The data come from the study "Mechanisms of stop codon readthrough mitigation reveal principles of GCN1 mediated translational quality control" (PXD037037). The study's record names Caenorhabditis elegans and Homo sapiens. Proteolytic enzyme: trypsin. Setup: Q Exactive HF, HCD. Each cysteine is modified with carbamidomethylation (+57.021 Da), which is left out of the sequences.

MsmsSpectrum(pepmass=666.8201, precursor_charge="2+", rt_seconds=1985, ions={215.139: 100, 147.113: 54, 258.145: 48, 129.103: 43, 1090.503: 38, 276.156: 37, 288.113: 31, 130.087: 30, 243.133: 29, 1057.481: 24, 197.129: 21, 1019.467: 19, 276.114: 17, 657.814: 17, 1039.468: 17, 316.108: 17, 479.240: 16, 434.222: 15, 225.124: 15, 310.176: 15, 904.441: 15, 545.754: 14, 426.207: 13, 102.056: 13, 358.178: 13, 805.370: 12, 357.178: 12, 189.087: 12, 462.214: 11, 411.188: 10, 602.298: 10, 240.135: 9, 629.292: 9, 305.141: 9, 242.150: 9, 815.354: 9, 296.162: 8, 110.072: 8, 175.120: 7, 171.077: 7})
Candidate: ELADVEREDEK
Reliability: secure, 99%
PTMs: none | Precursor error: +3.9 ppm | Backbone bonds with an ion: 7 of 10 | Stretches of unproven order: E6-D9
Peak assignments:
- a1+, 102.056
- y1-H2O+, 129.103
- y1-NH3+, 130.087
- y1+, 147.113
- a2+, 215.139
- b2-H2O+, 225.124
- b2+, 243.133
- y2-H2O+, 258.145
- y2+, 276.156
- b3-H2O+, 296.162
- b4-H2O+, 411.188
- y9++, 545.754
- y10++, 602.298
- precursor-H2O++, 657.814
- y6+, 805.370
- y7+, 904.441
- y8+, 1019.467
- b9-H2O+, 1039.468
- b9+, 1057.481
- y9+, 1090.503